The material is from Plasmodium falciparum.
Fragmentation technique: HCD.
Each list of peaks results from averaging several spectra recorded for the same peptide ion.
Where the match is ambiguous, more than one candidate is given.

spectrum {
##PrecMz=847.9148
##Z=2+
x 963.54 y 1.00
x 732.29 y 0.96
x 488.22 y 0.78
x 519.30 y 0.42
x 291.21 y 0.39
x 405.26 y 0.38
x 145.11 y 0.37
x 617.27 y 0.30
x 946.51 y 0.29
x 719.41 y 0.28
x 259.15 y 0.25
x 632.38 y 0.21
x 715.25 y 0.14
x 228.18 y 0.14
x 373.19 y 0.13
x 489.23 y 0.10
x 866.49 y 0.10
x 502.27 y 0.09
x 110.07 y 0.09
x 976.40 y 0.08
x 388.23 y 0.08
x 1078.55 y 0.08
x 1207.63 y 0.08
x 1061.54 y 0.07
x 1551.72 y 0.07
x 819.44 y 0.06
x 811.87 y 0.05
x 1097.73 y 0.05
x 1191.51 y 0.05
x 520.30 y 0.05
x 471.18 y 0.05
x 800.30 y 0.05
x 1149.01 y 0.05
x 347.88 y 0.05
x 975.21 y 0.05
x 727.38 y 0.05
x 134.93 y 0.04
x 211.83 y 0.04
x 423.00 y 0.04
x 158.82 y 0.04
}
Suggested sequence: (itraq4)-NNDEDPFSLNNK(itraq4)
Posterior probability: 0.99
Modified residues: an iTRAQ 4-plex tag on the N-terminus and an iTRAQ 4-plex tag on K12; Elemental formula: C66[13C]6H111N19[15N]2O26; Calculated mass: 1693.8151 Da; Explained intensity: 83%; Stretches of unproven order: none
Explained peaks:
y7	963.54
b5	732.29
b3	488.22
y3	519.30
y1	291.21
y2	405.26
tag ion	145.11
b4	617.27
y7-NH3	946.51
y5	719.41
b1	259.15
y4	632.38
b2	373.19
b3 iso1	489.23
y6	866.49
y3-NH3	502.27
b7	976.40
y2-NH3	388.23
y8-NH3	1061.54
y3 iso1	520.30